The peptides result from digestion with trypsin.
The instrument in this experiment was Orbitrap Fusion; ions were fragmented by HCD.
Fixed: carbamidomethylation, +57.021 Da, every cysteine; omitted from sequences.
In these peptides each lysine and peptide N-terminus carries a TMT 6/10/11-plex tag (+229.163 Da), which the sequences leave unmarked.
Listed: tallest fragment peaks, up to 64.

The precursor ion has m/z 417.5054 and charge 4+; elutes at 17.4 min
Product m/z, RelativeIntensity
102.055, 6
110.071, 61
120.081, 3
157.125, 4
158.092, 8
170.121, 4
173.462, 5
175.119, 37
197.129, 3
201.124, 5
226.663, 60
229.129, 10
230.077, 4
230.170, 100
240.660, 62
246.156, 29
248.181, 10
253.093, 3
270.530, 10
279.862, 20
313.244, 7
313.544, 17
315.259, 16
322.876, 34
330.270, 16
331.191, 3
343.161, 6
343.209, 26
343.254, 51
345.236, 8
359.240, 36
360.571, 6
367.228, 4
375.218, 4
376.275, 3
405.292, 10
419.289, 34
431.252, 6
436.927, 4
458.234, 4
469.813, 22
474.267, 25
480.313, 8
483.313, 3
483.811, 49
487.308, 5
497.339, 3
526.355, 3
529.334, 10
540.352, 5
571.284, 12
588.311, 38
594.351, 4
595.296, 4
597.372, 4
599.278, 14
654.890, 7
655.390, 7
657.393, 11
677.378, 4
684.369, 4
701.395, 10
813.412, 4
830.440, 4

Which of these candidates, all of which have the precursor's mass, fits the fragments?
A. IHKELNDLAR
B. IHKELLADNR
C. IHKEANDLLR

Option: A; peptide: IHKELNDLAR.

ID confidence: 99%
Matched peaks: 102.06 (imm. E); 110.07 (imm. H); 158.09 (y1-NH3); 175.12 (y1); 229.13 (y2-NH3); 230.08 (int ND); 230.17 (intact tag); 240.66 (b2 2+); 246.16 (y2); 279.86 (b3 3+); 315.26 (a1); 322.88 (b4 3+); 343.16 (int LND); 343.25 (b1); 359.24 (y3); 360.57 (b5 3+); 419.29 (b3 2+); 436.93 (b7 3+); 474.27 (y4); 480.31 (b2); 483.81 (b4 2+); 487.31 (int KE); 540.35 (b5 2+); 571.28 (y5-NH3); 588.31 (y5); 594.35 (y8 2+); 597.37 (b6 2+); 654.89 (b7 2+); 655.39 (b7 2+ 13C); 684.37 (y6-NH3); 701.40 (y6); 813.41 (y7-NH3); 830.44 (y7)